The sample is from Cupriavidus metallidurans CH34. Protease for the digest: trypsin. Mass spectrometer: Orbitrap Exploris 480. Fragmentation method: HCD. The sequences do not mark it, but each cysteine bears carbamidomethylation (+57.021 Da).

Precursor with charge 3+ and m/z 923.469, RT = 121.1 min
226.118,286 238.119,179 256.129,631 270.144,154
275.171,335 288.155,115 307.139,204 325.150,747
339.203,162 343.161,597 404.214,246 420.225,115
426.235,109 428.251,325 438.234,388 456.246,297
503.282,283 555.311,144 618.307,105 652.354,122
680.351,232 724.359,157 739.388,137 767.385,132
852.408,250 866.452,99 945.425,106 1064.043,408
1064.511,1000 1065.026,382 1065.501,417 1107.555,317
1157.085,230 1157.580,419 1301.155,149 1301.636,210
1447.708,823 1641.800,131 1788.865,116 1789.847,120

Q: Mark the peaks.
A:
- int. PQ, 226.12
- b3-H2O, 238.12
- b3, 256.13
- int. SSI-H2O, 270.14
- y3, 275.17
- int. SSI, 288.16
- b4-H2O, 325.15
- int. PQI, 339.20
- b4, 343.16
- y4, 404.21
- int. SPQI, 426.24
- a5, 428.25
- b5-H2O, 438.23
- b5, 456.25
- y5, 503.28
- b6, 555.31
- y6, 618.31
- b13-H2O^2, 652.35
- int. PQIFGH, 680.35
- y14^2, 724.36
- b8, 739.39
- y8, 852.41
- y20^2, 1064.04
- y21^2, 1107.56
- y22^2, 1157.09
- y22^2+i, 1157.58
- y14, 1447.71
- y16, 1641.80
- y17, 1788.87

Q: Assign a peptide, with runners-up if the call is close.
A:
1. PASSIVSPQIFGHPGTKPDAYDVEGAK, 98%

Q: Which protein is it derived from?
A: Extracellular solute-binding, family 5 ABC-type transporter protein (Rmet_2496, Q1LKF3), residues 339 to 365.